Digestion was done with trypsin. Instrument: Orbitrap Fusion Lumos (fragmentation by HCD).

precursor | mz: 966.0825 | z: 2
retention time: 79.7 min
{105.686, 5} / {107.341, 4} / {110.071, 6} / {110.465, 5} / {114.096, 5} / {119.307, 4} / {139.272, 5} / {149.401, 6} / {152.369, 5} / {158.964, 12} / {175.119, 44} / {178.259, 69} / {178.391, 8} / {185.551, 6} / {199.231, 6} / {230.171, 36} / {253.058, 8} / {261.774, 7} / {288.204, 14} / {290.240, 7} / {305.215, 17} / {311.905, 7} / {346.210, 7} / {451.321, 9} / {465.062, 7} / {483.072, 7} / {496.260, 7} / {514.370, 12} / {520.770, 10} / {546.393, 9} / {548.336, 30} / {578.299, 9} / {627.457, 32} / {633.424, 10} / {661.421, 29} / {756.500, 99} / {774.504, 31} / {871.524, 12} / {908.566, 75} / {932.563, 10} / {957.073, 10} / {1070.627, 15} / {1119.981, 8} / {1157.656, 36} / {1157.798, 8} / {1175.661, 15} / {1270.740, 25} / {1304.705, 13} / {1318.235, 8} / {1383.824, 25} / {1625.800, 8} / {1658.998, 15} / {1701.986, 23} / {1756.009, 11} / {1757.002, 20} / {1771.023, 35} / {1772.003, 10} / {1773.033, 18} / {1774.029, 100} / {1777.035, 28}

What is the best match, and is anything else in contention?
DK(tmtpro)LLSAQDEILLLR
Chance of being right: 0.99
Alternative assignments: n/a

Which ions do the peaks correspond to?
y(1): 175.119
y(2): 288.204
intact tag: 305.215
y(4): 514.370
internal K(tmtpro)L: 546.393
b(2): 548.336
y(5): 627.457
a(3): 633.424
b(3): 661.421
y(6): 756.500
b(4): 774.504
y(7): 871.524
y(13)^2: 908.566
precursor-18^2: 957.073
y(9): 1070.627
y(10): 1157.656
b(8): 1175.661
y(11): 1270.740
b(9): 1304.705
y(12): 1383.824

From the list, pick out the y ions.
y1, y2, y4, y5, y6, y7, y9, y10, y11, y12 and y13.

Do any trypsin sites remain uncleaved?
After K2; 1 in total.

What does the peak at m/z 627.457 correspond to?
mz=627.457; ion=y(5); description=the last 5 residues (ILLLR), charge 1+